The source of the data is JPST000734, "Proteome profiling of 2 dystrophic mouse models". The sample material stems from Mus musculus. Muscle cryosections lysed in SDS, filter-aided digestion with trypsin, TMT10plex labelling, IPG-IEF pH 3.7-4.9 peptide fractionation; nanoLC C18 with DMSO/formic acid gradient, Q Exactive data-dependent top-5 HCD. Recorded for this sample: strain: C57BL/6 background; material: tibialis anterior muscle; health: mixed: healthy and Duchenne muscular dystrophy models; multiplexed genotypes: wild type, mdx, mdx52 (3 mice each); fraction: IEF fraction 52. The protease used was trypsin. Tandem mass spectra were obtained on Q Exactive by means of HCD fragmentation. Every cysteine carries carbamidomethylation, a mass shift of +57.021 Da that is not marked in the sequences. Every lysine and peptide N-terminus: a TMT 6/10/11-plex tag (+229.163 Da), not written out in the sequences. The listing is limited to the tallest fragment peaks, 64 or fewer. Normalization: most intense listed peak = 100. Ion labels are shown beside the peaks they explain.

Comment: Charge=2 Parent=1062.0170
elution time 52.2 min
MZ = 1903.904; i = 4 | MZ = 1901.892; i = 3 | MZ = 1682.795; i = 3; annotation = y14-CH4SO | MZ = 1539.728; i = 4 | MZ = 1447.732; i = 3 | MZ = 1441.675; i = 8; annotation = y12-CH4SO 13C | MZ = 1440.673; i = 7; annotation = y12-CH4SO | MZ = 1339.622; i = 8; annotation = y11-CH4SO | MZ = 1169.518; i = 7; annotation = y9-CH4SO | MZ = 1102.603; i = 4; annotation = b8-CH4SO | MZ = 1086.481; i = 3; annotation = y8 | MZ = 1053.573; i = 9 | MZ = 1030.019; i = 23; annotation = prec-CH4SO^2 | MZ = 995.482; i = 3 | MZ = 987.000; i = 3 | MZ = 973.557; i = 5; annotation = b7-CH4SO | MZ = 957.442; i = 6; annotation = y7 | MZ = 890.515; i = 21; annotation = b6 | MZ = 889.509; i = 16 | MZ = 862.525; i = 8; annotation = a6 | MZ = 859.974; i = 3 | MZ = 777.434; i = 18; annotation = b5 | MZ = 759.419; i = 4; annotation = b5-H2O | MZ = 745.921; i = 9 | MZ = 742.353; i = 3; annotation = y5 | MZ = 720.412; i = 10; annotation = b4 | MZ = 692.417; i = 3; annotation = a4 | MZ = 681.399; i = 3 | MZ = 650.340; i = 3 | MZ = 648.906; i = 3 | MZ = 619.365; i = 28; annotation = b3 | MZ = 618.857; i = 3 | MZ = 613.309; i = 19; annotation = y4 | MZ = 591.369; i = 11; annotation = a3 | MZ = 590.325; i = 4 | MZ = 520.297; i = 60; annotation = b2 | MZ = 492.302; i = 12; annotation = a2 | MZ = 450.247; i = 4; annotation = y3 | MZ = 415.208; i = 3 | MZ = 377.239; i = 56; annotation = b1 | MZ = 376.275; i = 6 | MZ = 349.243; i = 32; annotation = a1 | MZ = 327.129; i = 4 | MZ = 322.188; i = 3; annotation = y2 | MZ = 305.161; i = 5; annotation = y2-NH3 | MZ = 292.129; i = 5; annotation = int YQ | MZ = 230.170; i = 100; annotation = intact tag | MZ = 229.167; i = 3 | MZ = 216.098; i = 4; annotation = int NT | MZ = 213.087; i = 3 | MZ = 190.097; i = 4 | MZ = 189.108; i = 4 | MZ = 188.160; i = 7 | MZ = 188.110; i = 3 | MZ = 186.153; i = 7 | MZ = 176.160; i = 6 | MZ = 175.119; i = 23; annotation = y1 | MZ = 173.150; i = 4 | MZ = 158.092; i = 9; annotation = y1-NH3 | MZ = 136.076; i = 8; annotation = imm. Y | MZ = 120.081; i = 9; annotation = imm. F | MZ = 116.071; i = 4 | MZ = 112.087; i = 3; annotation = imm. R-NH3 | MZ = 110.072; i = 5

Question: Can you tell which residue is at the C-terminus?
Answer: R, that is, arginine.

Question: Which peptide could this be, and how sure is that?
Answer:
* FE(+14.02)VTGLM(+15.99)ENTEYQFR: 0.90

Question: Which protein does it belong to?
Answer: Titin (Ttn, A2ASS6), residues 21438 to 21452.

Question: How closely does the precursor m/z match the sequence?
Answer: theoretical_mz=1062.0195; error=-2.3 ppm.

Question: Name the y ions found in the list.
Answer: y1, y2, y3, y4, y5, y7 and y8.

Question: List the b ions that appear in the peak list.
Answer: b1, b2, b3, b4, b5 and b6.